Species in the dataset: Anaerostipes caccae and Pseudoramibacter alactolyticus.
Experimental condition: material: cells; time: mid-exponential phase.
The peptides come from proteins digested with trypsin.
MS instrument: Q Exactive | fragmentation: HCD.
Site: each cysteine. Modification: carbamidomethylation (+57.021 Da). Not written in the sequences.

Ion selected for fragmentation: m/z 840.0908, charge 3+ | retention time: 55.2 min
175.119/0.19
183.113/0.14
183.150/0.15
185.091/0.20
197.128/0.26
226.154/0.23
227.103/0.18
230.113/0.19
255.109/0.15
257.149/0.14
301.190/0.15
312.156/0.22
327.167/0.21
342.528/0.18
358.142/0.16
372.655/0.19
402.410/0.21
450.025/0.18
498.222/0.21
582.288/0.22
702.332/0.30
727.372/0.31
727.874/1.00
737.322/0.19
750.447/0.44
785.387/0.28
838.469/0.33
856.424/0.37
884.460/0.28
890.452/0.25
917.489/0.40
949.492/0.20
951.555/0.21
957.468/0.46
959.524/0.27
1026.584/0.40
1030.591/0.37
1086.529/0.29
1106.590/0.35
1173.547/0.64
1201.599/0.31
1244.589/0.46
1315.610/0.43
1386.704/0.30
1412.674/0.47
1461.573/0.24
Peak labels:
175.119 → y1+
230.113 → AAS internal
327.167 → PAAS internal
727.372 → y5+
856.424 → y6+
957.468 → y7+
959.524 → b9+
1086.529 → y8+
1106.590 → b10+
1173.547 → y9+
1201.599 → y21-NH3++
1244.589 → y10+
1315.610 → y11+
1412.674 → y12+
Call: VGFKEIEVGFPAASETEYEFLR (strong)
PTMs: none
Chemical formula: C117H172N26O36
Explained intensity: 37%
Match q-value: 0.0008